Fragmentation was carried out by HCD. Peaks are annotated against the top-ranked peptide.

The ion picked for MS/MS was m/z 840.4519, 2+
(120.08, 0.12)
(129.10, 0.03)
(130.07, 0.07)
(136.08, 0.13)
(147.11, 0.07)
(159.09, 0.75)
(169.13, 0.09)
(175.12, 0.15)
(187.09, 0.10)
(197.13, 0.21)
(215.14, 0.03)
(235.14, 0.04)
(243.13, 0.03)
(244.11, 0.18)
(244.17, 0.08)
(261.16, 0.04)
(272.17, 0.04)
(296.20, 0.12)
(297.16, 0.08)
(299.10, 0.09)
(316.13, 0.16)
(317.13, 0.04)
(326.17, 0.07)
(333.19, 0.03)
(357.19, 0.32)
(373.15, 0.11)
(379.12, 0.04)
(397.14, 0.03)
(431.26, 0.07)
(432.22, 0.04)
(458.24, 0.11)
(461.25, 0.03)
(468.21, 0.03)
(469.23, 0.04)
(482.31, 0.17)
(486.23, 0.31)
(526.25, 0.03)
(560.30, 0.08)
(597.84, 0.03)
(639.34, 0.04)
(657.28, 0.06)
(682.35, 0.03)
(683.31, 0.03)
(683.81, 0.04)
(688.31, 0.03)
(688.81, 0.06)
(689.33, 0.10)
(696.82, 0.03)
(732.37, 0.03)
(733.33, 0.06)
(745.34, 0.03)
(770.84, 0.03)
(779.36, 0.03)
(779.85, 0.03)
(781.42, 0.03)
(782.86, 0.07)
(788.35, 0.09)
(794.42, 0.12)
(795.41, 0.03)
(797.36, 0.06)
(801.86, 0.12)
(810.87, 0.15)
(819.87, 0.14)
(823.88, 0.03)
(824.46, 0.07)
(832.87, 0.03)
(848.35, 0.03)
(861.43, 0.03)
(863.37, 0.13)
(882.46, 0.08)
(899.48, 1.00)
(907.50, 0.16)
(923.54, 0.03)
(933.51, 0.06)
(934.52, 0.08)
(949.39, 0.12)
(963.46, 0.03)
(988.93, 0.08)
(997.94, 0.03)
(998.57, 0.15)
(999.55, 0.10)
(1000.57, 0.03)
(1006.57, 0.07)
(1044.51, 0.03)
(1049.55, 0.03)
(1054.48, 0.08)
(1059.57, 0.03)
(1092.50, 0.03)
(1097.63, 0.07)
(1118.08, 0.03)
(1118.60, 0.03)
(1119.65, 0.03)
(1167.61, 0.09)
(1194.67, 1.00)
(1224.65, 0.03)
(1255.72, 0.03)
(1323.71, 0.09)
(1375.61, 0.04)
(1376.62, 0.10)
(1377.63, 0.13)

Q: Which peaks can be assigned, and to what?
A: 129.10 is y1-H2O, 147.11 is y1, 159.09 is immonium W, 169.13 is internal PV-CO, 197.13 is internal PV, 215.14 is internal LE-CO, 243.13 is internal LE, 244.11 is internal GW, 261.16 is y2, 296.20 is internal PVV, 316.13 is internal WE, 326.17 is internal EPV, 357.19 is b3, 373.15 is internal GWE, 431.26 is y4, 458.24 is a4, 469.23 is internal PLEE, 486.23 is b4, 526.25 is internal PLEEG, 560.30 is y5, 597.84 is y11++, 639.34 is internal PLEEGL, 682.35 is b6, 781.42 is b7, 882.46 is y8-NH3, 899.48 is y8, 1194.67 is y11, 1323.71 is y12

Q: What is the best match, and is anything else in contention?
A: LGWEPVVPLEEGLNK - 99%

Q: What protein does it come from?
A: UDP-glucuronic acid decarboxylase 1 (UXS1, Q8NBZ7), residues 372 to 386.